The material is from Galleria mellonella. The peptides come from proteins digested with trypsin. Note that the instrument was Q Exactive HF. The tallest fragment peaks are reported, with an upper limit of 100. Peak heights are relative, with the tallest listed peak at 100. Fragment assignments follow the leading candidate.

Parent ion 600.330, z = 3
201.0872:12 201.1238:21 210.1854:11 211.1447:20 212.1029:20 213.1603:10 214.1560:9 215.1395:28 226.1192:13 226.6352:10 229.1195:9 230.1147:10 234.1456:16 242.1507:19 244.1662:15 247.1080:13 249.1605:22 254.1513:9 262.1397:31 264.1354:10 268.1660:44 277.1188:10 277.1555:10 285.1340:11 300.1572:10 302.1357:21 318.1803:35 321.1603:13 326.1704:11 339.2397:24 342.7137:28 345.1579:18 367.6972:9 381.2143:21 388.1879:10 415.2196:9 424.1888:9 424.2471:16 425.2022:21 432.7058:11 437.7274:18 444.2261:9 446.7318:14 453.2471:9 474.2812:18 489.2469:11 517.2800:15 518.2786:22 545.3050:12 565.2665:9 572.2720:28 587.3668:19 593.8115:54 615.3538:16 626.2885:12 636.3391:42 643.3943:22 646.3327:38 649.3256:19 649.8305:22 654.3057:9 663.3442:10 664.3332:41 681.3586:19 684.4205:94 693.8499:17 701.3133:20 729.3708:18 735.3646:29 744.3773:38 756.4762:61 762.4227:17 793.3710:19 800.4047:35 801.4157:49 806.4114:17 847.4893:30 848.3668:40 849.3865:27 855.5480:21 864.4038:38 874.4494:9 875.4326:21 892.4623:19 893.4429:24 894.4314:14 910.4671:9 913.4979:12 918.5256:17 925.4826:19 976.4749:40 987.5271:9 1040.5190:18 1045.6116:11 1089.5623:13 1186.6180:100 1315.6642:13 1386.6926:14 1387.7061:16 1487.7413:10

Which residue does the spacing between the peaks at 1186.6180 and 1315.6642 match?
That is a gap of 129.0462, so it matches glutamate (E) (residue mass 129.0426).

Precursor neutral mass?
1797.968 Da, i.e. (m/z − 1.00728) × 3.

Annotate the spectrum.
262.1397 (y(2) +DK) | 425.2022 (y(3) +Y) | 572.2720 (y(4) +F) | 701.3133 (y(5) +E) | 976.4749 (y(7) +KF) | 1089.5623 (y(8) +L) | 1186.6180 (y(9) +P) | 593.8115 (y(9)++) | 1315.6642 (y(10) +E) | 1386.6926 (y(11) +A) | 693.8499 (y(11)++) | 1487.7413 (y(12) +T) | 744.3773 (y(12)++) | 649.3256 (y(10)-H2O++) | 735.3646 (y(12)-H2O++) | 302.1357 (internal TAE) | 339.2397 (internal PLK) | 415.2196 (internal ITAE) | 424.1888 (internal FEF) | 615.3538 (internal PLKFE) | 762.4227 (internal PLKFEF) | 649.8305 (y(10)-H2O++ isotope) | 1387.7061 (y(11) isotope)

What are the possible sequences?
  VVITAEPLKFEFYDK (0.99)

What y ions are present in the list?
y2, y3, y4, y5, y7, y8, y9, y10, y11 and y12.

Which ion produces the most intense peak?
The signal at m/z 1186.6180 is annotated y(9): the last 9 residues (PLKFEFYDK), charge 1+.

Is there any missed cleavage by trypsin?
It contains 1, located after K9.

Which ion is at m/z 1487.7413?
Peak m/z 1487.7413 -> y(12): the last 12 residues (TAEPLKFEFYDK), charge 1+.